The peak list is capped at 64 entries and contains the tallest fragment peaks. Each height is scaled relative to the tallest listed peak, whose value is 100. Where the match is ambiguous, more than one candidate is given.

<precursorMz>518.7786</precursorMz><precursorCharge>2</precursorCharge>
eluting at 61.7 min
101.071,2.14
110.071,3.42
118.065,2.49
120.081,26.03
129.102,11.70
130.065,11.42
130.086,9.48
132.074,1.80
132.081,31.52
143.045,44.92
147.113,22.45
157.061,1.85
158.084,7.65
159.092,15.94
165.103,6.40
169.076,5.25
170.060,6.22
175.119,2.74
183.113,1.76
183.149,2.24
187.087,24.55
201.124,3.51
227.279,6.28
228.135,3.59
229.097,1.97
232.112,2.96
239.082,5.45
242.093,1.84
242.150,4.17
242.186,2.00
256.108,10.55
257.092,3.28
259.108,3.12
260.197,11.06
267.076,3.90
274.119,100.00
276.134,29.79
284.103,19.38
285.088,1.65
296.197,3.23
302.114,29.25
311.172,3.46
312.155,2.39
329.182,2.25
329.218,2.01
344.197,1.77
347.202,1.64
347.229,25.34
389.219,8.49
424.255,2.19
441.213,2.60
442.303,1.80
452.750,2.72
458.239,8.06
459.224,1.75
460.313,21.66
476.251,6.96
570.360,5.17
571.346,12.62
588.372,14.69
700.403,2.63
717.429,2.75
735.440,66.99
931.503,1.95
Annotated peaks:
101.071 immonium Q
120.081 immonium F
129.102 y1-18
130.086 y1-17
147.113 y1
159.092 immonium W
183.113 LS-18 internal
201.124 LS internal
242.150 QL internal
242.186 y2-18
260.197 y2
274.119 a2
276.134 FQ internal
284.103 b2-18
302.114 b2
311.172 QLS-18 internal
329.182 QLS internal
329.218 y3-18
347.229 y3
389.219 FQL internal
442.303 y4-18
452.750 y7-17^2
460.313 y4
476.251 FQLS internal
570.360 y5-18
571.346 y5-17
588.372 y5
717.429 y6-18
735.440 y6
First choice: DWFQLSLK, 0.99
Modifications: none; Molecular formula: C50H73N11O13; Theoretical neutral mass: 1035.5389 Da; Cleavages seen: 6 of 7; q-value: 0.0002; Precursor neutral mass: 1035.543 Da

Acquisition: Proteolytic enzyme: trypsin. Peptides were fragmented with HCD.